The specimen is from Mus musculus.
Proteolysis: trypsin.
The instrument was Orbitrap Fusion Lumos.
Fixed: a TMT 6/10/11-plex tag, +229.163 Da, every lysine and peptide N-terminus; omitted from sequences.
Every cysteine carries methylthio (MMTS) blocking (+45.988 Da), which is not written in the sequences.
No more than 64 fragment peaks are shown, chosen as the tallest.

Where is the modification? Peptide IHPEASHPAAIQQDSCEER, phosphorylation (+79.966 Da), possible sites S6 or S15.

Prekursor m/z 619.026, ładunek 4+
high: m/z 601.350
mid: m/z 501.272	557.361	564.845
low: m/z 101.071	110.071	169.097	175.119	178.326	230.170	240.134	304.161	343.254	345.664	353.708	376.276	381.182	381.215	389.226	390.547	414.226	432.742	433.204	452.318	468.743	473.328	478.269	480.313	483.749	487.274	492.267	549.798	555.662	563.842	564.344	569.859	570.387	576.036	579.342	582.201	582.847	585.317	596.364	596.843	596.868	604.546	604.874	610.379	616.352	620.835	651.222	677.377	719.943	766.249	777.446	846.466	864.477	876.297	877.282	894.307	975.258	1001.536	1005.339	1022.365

There is a fit between b7++ at 501.272, b9++ at 585.317 and b10++ at 620.835 and S15, and none between b7++ at 501.272, b9++ at 585.317 and b10++ at 620.835 and S6. Site: S15. Peptide: IHPEASHPAAIQQDS(ph)CEER.

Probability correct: 0.99
Fragment annotation:
m/z 175.119: y1
m/z 304.161: y2
m/z 433.204: y3
m/z 582.201: y4
m/z 343.254: b1
m/z 480.313: b2
m/z 353.708: b4++
m/z 777.446: b5
m/z 389.226: b5++
m/z 864.477: b6
m/z 432.742: b6++
m/z 1001.536: b7
m/z 501.272: b7++
m/z 549.798: b8++
m/z 585.317: b9++
m/z 390.547: b9+++
m/z 620.835: b10++
m/z 414.226: b10+++
m/z 677.377: b11++
m/z 651.222: y5-H3PO4
m/z 766.249: y6-H3PO4
m/z 894.307: y7-H3PO4
m/z 975.258: y7-NH3
m/z 1022.365: y8-H3PO4
m/z 846.466: b6-H2O
m/z 492.267: b7-H2O++
m/z 452.318: a2
m/z 240.134: internal-PAA
m/z 101.071: imm(Q)
m/z 110.071: imm(H)
m/z 230.170: whole tag